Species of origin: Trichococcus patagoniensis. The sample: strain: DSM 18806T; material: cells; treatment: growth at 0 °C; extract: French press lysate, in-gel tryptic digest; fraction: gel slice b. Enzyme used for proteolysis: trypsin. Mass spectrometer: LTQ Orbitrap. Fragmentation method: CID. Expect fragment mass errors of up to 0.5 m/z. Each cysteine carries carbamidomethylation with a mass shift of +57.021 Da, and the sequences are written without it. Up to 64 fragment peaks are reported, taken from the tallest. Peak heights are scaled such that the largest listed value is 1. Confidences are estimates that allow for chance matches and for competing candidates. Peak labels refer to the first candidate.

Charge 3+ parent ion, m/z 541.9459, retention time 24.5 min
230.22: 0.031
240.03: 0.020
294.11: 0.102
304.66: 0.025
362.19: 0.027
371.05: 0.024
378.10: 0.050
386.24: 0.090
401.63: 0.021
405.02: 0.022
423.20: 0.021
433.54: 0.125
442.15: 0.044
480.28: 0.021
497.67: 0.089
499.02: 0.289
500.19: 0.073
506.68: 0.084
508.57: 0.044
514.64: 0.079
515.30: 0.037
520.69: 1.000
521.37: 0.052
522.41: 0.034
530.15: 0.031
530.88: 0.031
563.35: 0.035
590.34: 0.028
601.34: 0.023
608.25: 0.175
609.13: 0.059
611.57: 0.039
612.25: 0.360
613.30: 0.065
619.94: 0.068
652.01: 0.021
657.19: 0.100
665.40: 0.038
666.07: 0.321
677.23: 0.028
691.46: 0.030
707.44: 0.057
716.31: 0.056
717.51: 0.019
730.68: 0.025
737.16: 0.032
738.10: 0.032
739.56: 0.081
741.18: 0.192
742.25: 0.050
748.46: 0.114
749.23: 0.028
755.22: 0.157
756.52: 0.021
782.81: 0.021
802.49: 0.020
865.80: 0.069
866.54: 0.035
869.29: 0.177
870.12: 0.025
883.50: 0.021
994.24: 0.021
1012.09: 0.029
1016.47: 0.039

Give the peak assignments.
{"294.11": "y2", "423.20": "y3", "608.25": "y5", "755.22": "y6", "378.10": "y6^2+", "442.15": "y7^2+", "506.68": "y8^2+", "563.35": "y9^2+", "619.94": "y10^2+", "677.23": "y11^2+", "386.24": "b3", "499.02": "b4", "612.25": "b5", "741.18": "b6", "371.05": "b6^2+", "869.29": "b7", "1016.47": "b8", "601.34": "b10^2+", "666.07": "b11^2+", "739.56": "b12^2+", "405.02": "y3-18", "497.67": "y8-18^2+", "433.54": "y7-18^2+ or y7-17^2+", "657.19": "b11-17^2+ or b11-18^2+", "500.19": "b4 M+1", "609.13": "y5 M+1", "613.30": "b5 M+1", "742.25": "b6 M+1", "870.12": "b7 M+1"}

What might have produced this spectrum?
RNDLIEQFGKEM[Oxidation]K [0.99]

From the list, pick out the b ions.
b3, b4, b5, b6, b7, b8, b10, b11 and b12.

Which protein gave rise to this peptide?
Aldehyde-alcohol dehydrogenase (C8U37_1337, A0A2T5I843), residues 389 to 401.

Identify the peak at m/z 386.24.
The peak at m/z 386.24 is b3: the first 3 residues (RND), charge 1+.

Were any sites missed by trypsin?
Missed cleavage count: 2; located after R1 and K10.